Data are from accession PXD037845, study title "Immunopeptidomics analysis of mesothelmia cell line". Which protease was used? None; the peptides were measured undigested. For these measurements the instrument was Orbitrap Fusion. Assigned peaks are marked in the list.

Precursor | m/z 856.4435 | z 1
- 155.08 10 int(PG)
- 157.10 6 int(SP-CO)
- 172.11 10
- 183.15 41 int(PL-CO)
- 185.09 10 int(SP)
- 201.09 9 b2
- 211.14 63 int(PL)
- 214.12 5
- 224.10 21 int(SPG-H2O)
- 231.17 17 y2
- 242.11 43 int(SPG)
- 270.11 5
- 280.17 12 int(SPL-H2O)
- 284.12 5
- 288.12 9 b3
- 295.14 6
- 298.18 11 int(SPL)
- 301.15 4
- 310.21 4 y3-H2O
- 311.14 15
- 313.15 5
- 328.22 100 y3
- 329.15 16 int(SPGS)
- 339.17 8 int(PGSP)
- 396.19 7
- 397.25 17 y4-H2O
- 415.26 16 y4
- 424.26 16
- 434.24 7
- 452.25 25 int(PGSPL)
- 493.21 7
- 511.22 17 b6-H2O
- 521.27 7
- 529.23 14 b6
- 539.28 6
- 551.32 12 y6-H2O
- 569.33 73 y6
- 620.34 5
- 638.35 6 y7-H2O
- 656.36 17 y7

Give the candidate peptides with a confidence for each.
  AESPGSPLV	99%

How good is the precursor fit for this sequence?
Computed m/z 856.4411, giving +2.8 ppm error.

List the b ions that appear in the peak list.
b2, b3 and b6.

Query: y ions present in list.
y2, y3, y4, y6 and y7.